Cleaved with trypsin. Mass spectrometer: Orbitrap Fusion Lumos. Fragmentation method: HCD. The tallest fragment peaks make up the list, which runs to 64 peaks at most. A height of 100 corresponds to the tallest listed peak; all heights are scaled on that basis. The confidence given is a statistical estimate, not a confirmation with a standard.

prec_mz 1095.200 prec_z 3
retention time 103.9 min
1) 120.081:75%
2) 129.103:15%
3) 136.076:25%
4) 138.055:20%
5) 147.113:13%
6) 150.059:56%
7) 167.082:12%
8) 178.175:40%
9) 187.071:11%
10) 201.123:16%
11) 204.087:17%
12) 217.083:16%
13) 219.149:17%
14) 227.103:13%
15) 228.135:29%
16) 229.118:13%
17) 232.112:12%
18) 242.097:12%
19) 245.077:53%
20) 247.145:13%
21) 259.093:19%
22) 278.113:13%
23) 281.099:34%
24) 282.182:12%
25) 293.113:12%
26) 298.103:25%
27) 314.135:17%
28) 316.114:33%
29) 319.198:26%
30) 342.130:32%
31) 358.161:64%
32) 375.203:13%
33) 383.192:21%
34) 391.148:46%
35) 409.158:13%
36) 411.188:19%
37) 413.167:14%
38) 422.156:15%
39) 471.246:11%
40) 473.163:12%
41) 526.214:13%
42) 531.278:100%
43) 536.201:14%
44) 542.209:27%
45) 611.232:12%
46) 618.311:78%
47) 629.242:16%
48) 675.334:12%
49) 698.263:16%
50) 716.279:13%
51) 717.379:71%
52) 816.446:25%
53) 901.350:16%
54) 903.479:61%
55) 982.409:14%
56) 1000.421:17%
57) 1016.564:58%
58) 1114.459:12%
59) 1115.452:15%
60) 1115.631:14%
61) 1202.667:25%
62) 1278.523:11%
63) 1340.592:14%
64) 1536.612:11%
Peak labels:
120.081 → imm. F
129.103 → y1-H2O
147.113 → y1
187.071 → int DA
201.123 → y2-NH3
217.083 → a2
227.103 → int PE
245.077 → b2
298.103 → int EDA-H2O
314.135 → int SPE
316.114 → int EDA
319.198 → y3
342.130 → int PED
358.161 → b3
413.167 → int PEDA
471.246 → b4
531.278 → y5
542.209 → int PEDAE
618.311 → y6
629.242 → int PEDAES
675.334 → b6
717.379 → y7
816.446 → y8
903.479 → y9
1016.564 → y10
1115.631 → y11
1202.667 → y12
1340.592 → b12
Leading candidate: DELLGFTDQSFSPEDAESLSVLSVVSPDTAK
How sure: 99%
Backbone bonds with an ion: 15 of 30
Protein: Microtubule-associated protein 1A (Map1a, Q9QYR6)
Species: Mus musculus
Observed mass: 3282.578 Da
Residues the ladder does not order: D1-E2, G5-F6, T7-S12, P13-L19, P27-D28, T29-A30